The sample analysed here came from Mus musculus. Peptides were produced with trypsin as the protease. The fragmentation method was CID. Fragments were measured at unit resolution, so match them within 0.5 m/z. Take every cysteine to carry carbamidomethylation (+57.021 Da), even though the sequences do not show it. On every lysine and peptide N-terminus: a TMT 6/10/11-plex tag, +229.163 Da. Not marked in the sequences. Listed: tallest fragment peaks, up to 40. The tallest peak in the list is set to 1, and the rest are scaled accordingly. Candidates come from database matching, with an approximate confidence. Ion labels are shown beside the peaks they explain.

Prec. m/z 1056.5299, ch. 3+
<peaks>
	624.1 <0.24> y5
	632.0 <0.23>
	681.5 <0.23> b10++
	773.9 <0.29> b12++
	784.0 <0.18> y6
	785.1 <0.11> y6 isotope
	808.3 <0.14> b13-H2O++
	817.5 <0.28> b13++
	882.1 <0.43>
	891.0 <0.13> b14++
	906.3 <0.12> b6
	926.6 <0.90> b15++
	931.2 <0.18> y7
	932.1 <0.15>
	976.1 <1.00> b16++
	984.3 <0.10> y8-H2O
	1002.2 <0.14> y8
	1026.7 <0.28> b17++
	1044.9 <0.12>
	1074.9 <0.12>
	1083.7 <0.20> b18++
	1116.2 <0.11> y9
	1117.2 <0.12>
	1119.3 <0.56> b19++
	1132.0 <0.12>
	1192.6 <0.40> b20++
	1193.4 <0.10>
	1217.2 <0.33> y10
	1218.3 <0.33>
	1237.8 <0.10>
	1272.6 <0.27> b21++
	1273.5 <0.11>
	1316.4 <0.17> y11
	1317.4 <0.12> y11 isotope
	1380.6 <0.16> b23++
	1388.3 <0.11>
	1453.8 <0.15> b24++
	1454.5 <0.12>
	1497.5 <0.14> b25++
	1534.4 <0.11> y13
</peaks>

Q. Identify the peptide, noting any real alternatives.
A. LTPHIDNLEVANSFAVTNAFCSQFSR
ID confidence: confident
Lower-ranked matches: none

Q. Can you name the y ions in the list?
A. y5, y6, y7, y8, y9, y10, y11 and y13.